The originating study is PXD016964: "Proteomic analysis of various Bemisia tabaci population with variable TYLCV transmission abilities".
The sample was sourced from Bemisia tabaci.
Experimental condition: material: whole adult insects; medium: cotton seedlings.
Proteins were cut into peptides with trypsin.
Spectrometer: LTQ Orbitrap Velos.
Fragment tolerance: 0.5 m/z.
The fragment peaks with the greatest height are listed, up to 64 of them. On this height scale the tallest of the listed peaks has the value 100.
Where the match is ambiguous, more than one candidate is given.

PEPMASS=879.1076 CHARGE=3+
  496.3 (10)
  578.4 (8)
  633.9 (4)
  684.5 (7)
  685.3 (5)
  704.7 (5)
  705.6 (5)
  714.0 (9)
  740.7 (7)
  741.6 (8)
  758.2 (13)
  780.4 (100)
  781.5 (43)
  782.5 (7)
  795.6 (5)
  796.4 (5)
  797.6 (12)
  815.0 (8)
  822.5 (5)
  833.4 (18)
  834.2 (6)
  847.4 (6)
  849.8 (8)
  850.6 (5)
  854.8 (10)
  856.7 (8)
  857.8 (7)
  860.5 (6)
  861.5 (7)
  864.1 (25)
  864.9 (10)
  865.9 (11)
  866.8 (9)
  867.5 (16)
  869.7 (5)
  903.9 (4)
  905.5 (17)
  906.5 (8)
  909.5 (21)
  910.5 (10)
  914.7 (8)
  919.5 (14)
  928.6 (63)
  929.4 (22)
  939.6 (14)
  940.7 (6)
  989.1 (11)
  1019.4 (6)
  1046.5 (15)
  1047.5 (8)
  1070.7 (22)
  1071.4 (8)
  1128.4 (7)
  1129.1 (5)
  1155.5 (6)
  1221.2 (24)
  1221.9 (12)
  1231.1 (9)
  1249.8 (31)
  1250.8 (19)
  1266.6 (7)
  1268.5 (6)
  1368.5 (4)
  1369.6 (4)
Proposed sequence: HGGEDYVFHLLTGYHEPPAGVALR
Conf.: near certain, 99%
Close rivals: none
Modified residues: none
Chemical formula: C121H175N33O34
Calculated monoisotopic mass: 2634.2979 Da
Matched intensity: 68%
Bonds covered: 15 of 23
Source protein: Cytochrome c1 (BEMITA_LOCUS985, A0A9N9ZZY1)
Residues: 186-209
Organism: Bemisia tabaci
Measured neutral mass: 2634.301 Da
Stretches of unproven order: G3-D5, P17-L23
Annotation: 496.3 b5, 578.4 b10 2+, 633.9 y12 2+, 684.5 y13 2+, 714.0 b13 2+, 758.2 b7, 780.4 y8, 781.5 y8 iso1, 797.6 y15 2+, 833.4 y23 3+, 854.8 b15-H2O 2+, 864.1 b15 2+, 865.9 y16 2+, 905.5 b8, 906.5 b8 iso1, 909.5 y9, 910.5 y9 iso1, 919.5 b16-H2O 2+, 928.6 b16 2+, 939.6 y17 2+, 989.1 y18 2+, 1046.5 y10, 1047.5 y10 iso1, 1070.7 y19 2+, 1155.5 b10, 1221.2 y22 2+, 1231.1 b23 2+, 1249.8 y23 2+, 1266.6 y12, 1268.5 b11